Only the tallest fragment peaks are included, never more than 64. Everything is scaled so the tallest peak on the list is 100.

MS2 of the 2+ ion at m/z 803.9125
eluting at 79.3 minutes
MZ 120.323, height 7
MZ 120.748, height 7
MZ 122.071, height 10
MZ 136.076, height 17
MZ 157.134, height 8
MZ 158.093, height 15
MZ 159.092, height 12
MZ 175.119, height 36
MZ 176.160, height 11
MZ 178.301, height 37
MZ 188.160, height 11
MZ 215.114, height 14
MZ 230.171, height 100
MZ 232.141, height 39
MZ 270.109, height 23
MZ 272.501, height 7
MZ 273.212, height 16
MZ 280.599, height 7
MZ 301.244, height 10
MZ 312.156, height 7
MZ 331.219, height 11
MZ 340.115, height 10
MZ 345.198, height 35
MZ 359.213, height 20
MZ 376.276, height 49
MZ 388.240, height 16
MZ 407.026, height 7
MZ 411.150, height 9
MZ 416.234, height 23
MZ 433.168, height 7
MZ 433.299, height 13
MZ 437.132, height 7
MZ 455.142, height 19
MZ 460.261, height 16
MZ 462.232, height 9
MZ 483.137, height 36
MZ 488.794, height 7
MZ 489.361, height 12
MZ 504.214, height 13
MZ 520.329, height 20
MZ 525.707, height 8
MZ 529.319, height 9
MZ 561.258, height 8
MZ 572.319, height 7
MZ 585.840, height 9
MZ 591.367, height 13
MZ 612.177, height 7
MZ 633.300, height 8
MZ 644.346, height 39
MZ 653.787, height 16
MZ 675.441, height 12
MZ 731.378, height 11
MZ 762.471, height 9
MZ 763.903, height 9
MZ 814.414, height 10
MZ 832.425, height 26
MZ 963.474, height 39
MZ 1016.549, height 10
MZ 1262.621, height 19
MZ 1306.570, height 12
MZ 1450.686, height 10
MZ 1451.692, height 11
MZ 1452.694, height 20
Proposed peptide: [+229.1629]-DALDSTLAETEGR (confident)
PTMs: a TMT 6/10/11-plex tag on the N-terminus
Chemical formula: C63[13C]4H112N17[15N]O27
Calculated mass: 1605.8049 Da
Precursor mass error: +3.5 ppm
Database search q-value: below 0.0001
Protein: Keratin, type I cuticular Ha5 (Krt35, Q497I4)
Protein positions: 335-347
Neutral mass: 1605.810 Da
Order not fixed by the main ion series: L7-A8, T10-E11
Ions assigned:
MZ 120.323, height 7, ann n/a
MZ 120.748, height 7, ann n/a
MZ 122.071, height 10, ann n/a
MZ 136.076, height 17, ann n/a
MZ 157.134, height 8, ann n/a
MZ 158.093, height 15, ann y1-NH3
MZ 159.092, height 12, ann n/a
MZ 175.119, height 36, ann y1
MZ 176.160, height 11, ann n/a
MZ 178.301, height 37, ann n/a
MZ 188.160, height 11, ann n/a
MZ 215.114, height 14, ann y2-NH3
MZ 230.171, height 100, ann intact tag
MZ 232.141, height 39, ann y2
MZ 270.109, height 23, ann n/a
MZ 272.501, height 7, ann n/a
MZ 273.212, height 16, ann n/a
MZ 280.599, height 7, ann n/a
MZ 301.244, height 10, ann n/a
MZ 312.156, height 7, ann n/a
MZ 331.219, height 11, ann n/a
MZ 340.115, height 10, ann n/a
MZ 345.198, height 35, ann b1
MZ 359.213, height 20, ann n/a
MZ 376.276, height 49, ann n/a
MZ 388.240, height 16, ann a2
MZ 407.026, height 7, ann n/a
MZ 411.150, height 9, ann n/a
MZ 416.234, height 23, ann b2
MZ 433.168, height 7, ann n/a
MZ 433.299, height 13, ann n/a
MZ 437.132, height 7, ann n/a
MZ 455.142, height 19, ann n/a
MZ 460.261, height 16, ann n/a
MZ 462.232, height 9, ann y4
MZ 483.137, height 36, ann n/a
MZ 488.794, height 7, ann n/a
MZ 489.361, height 12, ann n/a
MZ 504.214, height 13, ann n/a
MZ 520.329, height 20, ann n/a
MZ 525.707, height 8, ann n/a
MZ 529.319, height 9, ann b3
MZ 561.258, height 8, ann n/a
MZ 572.319, height 7, ann n/a
MZ 585.840, height 9, ann n/a
MZ 591.367, height 13, ann n/a
MZ 612.177, height 7, ann n/a
MZ 633.300, height 8, ann n/a
MZ 644.346, height 39, ann b4
MZ 653.787, height 16, ann n/a
MZ 675.441, height 12, ann n/a
MZ 731.378, height 11, ann b5
MZ 762.471, height 9, ann n/a
MZ 763.903, height 9, ann n/a
MZ 814.414, height 10, ann b6-H2O
MZ 832.425, height 26, ann b6
MZ 963.474, height 39, ann y9
MZ 1016.549, height 10, ann b8
MZ 1262.621, height 19, ann y12
MZ 1306.570, height 12, ann n/a
MZ 1450.686, height 10, ann n/a
MZ 1451.692, height 11, ann n/a
MZ 1452.694, height 20, ann n/a

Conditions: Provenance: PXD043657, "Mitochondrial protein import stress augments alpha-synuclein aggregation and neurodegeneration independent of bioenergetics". Species sampled: Mus musculus. The peptides come from proteins digested with trypsin. The instrument was Orbitrap Fusion Lumos.